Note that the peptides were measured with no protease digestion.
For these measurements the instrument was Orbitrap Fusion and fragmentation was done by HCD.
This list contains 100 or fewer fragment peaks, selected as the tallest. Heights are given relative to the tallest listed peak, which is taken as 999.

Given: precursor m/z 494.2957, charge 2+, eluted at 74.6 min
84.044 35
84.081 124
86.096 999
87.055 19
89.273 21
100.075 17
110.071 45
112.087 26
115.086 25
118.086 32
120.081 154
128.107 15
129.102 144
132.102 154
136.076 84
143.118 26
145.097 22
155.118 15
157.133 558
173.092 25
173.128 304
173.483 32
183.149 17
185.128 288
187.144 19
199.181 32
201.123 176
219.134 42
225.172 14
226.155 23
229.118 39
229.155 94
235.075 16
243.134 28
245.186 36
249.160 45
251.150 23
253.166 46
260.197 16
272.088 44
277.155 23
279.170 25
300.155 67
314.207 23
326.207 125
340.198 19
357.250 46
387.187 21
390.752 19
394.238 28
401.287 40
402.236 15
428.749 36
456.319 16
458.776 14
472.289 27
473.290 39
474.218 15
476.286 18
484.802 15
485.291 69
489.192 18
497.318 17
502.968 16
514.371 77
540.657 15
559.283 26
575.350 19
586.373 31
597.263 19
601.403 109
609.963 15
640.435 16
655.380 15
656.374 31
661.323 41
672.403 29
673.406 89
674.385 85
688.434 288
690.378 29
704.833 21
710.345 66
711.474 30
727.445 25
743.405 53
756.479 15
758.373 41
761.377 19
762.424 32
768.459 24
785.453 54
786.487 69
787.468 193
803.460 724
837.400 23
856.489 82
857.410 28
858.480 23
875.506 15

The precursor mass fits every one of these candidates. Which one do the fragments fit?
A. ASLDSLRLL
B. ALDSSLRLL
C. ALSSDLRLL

The answer is B.

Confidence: secure
Matched peaks: Imm-L/I 86.096 | Imm-R-NH3 112.087 | y1 132.102 | a2 157.133 | int. SL-CO 173.128 | b2 185.128 | int. SL 201.123 | int. LD 229.118 | y2 245.186 | b3 300.155 | b4 387.187 | y3 401.287 | y7++ 402.236 | b8++ 428.749 | y8++ 458.776 | b5 474.218 | prec-H2O++ 485.291 | y4 514.371 | y5 601.403 | y6 688.434 | b7 743.405 | y7-H2O 785.453 | y7 803.460 | b8 856.489